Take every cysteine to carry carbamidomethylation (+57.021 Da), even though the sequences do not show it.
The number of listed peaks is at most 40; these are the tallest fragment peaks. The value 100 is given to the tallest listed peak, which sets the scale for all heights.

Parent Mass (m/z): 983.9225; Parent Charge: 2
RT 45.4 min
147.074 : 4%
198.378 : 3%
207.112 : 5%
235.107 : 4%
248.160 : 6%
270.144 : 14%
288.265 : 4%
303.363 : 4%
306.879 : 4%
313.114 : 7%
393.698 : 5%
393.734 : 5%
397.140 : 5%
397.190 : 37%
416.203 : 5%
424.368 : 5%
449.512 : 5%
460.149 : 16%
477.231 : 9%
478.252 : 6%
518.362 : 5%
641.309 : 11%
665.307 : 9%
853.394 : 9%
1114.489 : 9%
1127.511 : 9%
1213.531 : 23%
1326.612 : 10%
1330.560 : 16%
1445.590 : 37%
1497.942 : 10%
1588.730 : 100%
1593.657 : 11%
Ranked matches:
1. SSISFDSETEQDYETTK [90%]
Modifications: none; Matched intensity: 25%; Taxon: Schistosoma mansoni; Stretches of unproven order: S1-F5, S7-E8, T9-D12, E14-T15, T16-K17
Assignments:
147.074 : 4% a2
198.378 : 3% ?
207.112 : 5% ?
235.107 : 4% ?
248.160 : 6% y2
270.144 : 14% b3-H2O
288.265 : 4% ?
303.363 : 4% ?
306.879 : 4% ?
313.114 : 7% ?
393.698 : 5% ?
393.734 : 5% ?
397.140 : 5% ?
397.190 : 37% ?
416.203 : 5% ?
424.368 : 5% ?
449.512 : 5% ?
460.149 : 16% ?
477.231 : 9% ?
478.252 : 6% y4
518.362 : 5% ?
641.309 : 11% y5
665.307 : 9% ?
853.394 : 9% ?
1114.489 : 9% y9
1127.511 : 9% ?
1213.531 : 23% ?
1326.612 : 10% ?
1330.560 : 16% y11
1445.590 : 37% y12
1497.942 : 10% ?
1588.730 : 100% ?
1593.657 : 11% ?

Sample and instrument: The specimen is from Schistosoma mansoni. Experimental condition: material: esophageal fragment of adult worm; time: adult, 45 days after mouse infection. Enzyme: trypsin. Instrument of acquisition: Q Exactive HF.